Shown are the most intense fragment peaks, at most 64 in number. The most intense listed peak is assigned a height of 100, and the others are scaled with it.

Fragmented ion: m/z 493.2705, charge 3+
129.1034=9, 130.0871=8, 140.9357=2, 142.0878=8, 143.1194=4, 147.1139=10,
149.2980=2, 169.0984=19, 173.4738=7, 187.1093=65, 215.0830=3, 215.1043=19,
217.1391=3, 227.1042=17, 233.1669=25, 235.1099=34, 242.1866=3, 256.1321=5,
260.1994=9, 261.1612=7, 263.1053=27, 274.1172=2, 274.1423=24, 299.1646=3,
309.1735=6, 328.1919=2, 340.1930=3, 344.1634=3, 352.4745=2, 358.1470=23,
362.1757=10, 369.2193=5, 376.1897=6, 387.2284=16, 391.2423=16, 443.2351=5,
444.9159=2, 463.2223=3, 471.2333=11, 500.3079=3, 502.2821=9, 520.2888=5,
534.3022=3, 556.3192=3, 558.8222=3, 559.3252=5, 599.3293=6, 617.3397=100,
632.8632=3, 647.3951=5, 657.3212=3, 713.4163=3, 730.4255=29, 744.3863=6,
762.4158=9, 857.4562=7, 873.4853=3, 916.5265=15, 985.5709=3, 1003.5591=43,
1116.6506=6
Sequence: VDFLSK(cm)LPEMLK (confidence 0.75) / something else (confidence 0.25)
Precursor neutral mass: 1476.790 Da
Peak labels:
mz,ion
129.1034,y1-18
130.0871,y1-17
147.1139,y1
187.1093,a2
215.1043,b2
227.1042,int PE
233.1669,int FL-28
235.1099,int DF-28
242.1866,y2-18
256.1321,int SK(cm)-18
260.1994,y2
261.1612,int FL
263.1053,int DF
274.1423,int SK(cm)
309.1735,y5^2+
340.1930,int LPE
344.1634,b3-18
358.1470,int PEM
362.1757,b3
369.2193,int LSK(cm)-18
376.1897,int DFL
387.2284,int LSK(cm)
391.2423,y3
463.2223,int DFLS
471.2333,int LPEM
502.2821,y8^2+
520.2888,y4
558.8222,y9^2+
559.3252,y9^2+ iso1
599.3293,y5-18
617.3397,y5
730.4255,y6
916.5265,y7
1003.5591,y8
1116.6506,y9

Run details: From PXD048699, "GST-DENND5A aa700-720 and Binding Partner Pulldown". Sampled organism(s): Rattus norvegicus. Cleavage enzyme: trypsin. Instrument of acquisition: Orbitrap Fusion.